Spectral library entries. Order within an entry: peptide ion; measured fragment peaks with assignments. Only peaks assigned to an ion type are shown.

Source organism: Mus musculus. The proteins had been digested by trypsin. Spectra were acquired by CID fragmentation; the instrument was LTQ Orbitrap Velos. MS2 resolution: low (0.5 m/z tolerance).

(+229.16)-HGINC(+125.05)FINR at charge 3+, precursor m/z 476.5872
269.26	24	b3²⁺
289.11	22	y2
326.35	75	b4²⁺
367.25	16	b1
389.38	23	y5²⁺
402.20	59	y3
424.18	30	b2
440.46	100	b5²⁺
446.16	30	y6²⁺
513.58	17	b6²⁺
537.34	61	b3
538.34	24	b3 iso1
549.27	70	y4
570.43	8	b7²⁺
651.38	20	b4
652.38	10	b4 iso1
777.34	33	y5
891.41	29	y6
Estimated confidence: 0.99

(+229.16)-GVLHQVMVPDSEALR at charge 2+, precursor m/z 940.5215
358.18	12	a2
359.16	19	y3
386.29	25	b2
499.35	36	b3
575.32	100	y5
576.35	45	y5 iso1
636.36	24	b4
637.54	13	b4 iso1
691.65	10	y12²⁺
764.51	42	b5
787.40	63	y7
863.56	61	b6
864.59	42	b6 iso1
886.33	19	y8
887.34	13	y8 iso1
931.83	15	parent-H2O²⁺
994.62	31	b7
1017.47	38	y9
1093.58	75	b8
1116.48	24	y10
1227.61	12	y11-NH3
1244.59	25	y11
1305.71	39	b10
1593.72	11	y14
Estimated confidence: 0.99

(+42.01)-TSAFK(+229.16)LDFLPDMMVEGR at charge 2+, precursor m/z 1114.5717
722.31	70	y6
723.28	12	y6 iso1
806.45	24	b5
890.45	12	y13²⁺
917.38	6	y8-NH3
919.49	23	b6
920.46	7	b6 iso1
934.40	60	y8
935.37	16	y8 iso1
963.90	15	y14²⁺
999.64	9	y15²⁺
1034.51	100	b7
1035.48	21	b7 iso1
1043.06	9	y16²⁺
1047.46	15	y9
1048.50	7	y9 iso1
1105.52	9	parent-H2O²⁺
1181.59	27	b8
1182.64	10	b8 iso1
1194.46	91	y10
1195.46	22	y10 iso1
1294.58	63	b9
1295.68	16	b9 iso1
1309.51	30	y11
1310.59	9	y11 iso1
1422.57	23	y12
1423.63	6	y12 iso1
1506.64	65	b11
1507.66	15	b11 iso1
1867.83	9	b14
Estimated confidence: 0.99

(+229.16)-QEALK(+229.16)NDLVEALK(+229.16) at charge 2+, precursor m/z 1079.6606
376.34	26	y1
487.27	14	b2
489.39	26	y2
558.32	21	b3
560.34	32	y3
689.38	20	y4
744.92	13	y9²⁺
788.42	19	y5
789.56	12	y5 iso1
836.41	14	y11²⁺
901.53	100	y6
1016.69	14	y7
1028.48	34	b5
1029.53	25	b5 iso1
1130.61	21	y8
1142.63	17	b6
1257.70	82	b7
1370.78	13	b8
1469.82	19	b9
1487.90	15	y9
1598.83	20	b10
Estimated confidence: 0.99

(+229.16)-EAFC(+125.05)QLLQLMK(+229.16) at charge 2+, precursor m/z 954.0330
376.31	90	y1
620.44	76	y3
748.53	58	y4
861.67	63	y5
933.43	98	b5
974.82	100	y6
1159.66	83	b7
1287.75	66	b8
1330.70	60	y8
1400.76	60	b9
1477.72	83	y9
1548.69	59	y10
Estimated confidence: 0.99